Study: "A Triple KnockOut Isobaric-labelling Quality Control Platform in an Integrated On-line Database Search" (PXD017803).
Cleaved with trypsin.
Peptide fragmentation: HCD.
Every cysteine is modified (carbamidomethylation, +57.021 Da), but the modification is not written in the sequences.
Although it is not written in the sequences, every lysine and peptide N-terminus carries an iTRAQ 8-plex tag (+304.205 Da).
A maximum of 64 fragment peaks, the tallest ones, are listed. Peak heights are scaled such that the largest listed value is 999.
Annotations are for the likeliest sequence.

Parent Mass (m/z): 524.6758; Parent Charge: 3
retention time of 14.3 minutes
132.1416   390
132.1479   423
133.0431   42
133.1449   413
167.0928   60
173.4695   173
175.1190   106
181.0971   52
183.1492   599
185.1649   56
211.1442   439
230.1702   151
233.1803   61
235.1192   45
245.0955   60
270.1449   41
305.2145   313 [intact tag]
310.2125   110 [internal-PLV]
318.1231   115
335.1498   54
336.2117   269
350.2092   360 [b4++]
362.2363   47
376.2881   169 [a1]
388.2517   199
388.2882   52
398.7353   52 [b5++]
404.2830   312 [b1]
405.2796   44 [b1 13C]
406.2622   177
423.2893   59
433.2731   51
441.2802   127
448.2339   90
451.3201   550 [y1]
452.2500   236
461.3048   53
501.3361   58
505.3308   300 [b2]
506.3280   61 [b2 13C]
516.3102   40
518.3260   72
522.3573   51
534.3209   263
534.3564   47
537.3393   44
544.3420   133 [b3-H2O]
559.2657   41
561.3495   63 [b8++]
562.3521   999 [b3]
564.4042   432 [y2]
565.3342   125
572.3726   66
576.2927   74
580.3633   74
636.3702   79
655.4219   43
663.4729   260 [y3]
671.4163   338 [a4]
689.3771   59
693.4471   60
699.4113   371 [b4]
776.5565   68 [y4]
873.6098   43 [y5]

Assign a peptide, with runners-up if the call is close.
VTGHPLVLK
Assignment confidence: confident, 99%